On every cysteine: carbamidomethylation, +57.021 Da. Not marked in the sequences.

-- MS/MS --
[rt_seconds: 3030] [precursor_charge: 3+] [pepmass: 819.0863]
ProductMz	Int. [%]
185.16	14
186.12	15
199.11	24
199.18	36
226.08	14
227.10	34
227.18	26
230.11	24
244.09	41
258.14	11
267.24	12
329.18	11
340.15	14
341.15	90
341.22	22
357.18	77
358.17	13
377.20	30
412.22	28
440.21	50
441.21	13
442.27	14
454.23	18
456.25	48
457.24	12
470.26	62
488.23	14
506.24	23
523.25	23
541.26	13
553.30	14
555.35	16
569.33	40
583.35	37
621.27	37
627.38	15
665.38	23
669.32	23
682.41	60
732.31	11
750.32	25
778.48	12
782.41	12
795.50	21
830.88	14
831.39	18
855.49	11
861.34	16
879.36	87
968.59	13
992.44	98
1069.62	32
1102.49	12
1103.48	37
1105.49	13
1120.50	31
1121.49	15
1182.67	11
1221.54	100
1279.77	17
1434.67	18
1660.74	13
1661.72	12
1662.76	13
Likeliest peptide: LINELVIPENVTQLEEDETEK
Assignment confidence: 99%
Precursor error: -0.3 ppm
Share of listed intensity explained: 79%
Bonds covered: 15 of 20
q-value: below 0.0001
Source protein: Nucleolar complex protein 4 (NOC4, Q06512)
Location: 30-50
Precursor neutral mass: 2454.237 Da
Identified fragments:
  199.11 int. PE-CO
  199.18 a(2)
  226.08 int. NE-H2O
  227.10 int. PE
  227.18 b(2)
  230.11 int. TQ
  244.09 int. NE
  258.14 y(2)-H2O
  329.18 int. VTQ
  341.15 int. PEN
  341.22 b(3)
  357.18 int. INE
  377.20 y(3)
  440.21 int. PENV
  442.27 a(4)
  454.23 int. IPEN
  456.25 int. NELV
  470.26 b(4)
  488.23 y(4)-H2O
  506.24 y(4)
  541.26 int. PENVT
  555.35 a(5)
  583.35 b(5)
  621.27 y(5)
  665.38 b(6)-NH3
  669.32 int. PENVTQ
  682.41 b(6)
  732.31 y(6)-H2O
  750.32 y(6)
  795.50 b(7)
  830.88 y(14)²⁺
  831.39 y(14)²⁺ iso1
  861.34 y(7)-H2O
  879.36 y(7)
  992.44 y(8)
  1102.49 y(9)-H2O
  1103.48 y(9)-NH3
  1120.50 y(9)
  1221.54 y(10)
  1434.67 y(12)
  1660.74 y(14)

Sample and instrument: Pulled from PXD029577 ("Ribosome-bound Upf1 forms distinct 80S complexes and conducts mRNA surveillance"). Sample species: Saccharomyces cerevisiae. Sample conditions: method: Orbitrap Fusion Lumos, C-terminal FLAG tag dataset. Proteins were digested with trypsin.